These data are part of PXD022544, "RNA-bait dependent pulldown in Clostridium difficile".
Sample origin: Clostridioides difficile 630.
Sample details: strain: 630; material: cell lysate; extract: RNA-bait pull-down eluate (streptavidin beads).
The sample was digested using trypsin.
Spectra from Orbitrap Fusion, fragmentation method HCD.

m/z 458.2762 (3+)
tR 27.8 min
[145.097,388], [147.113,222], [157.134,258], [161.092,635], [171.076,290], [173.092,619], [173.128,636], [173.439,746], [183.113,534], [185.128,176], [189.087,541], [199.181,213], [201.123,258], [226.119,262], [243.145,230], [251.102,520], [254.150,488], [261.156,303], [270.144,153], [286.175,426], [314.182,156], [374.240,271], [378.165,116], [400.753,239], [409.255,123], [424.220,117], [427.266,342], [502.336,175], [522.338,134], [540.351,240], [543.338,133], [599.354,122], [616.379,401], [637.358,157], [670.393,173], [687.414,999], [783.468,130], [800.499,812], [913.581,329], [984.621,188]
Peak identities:
147.113 y1
261.156 y2
374.240 y3
502.336 y4
616.379 y5
687.414 y6
800.499 y7
400.753 y7++
913.581 y8
984.621 y9
543.338 y10++
189.087 b2
243.145 y2-H2O
599.354 y5-NH3
670.393 y6-NH3
783.468 y7-NH3
171.076 b2-H2O
270.144 b3-H2O
161.092 a2
145.097 internal TA-CO
157.134 internal AL-CO
173.092 internal TA
173.128 internal TV-CO
183.113 internal TV-H2O
185.128 internal AL
201.123 internal TV
286.175 internal TAL
314.182 internal ANK
427.266 internal LANK
Best hit: STVTALLANKLNK
P(correct): 99%
Modifications: none | Formula: C60H109N17O19 | Mass error: -1.3 ppm | Matched intensity: 76% | Backbone bonds with an ion: 11 of 12 | Protein match: Iron-sulfur cluster carrier protein (CD630_17300, Q186T9) | Protein positions: 45-57 | Organism: Clostridioides difficile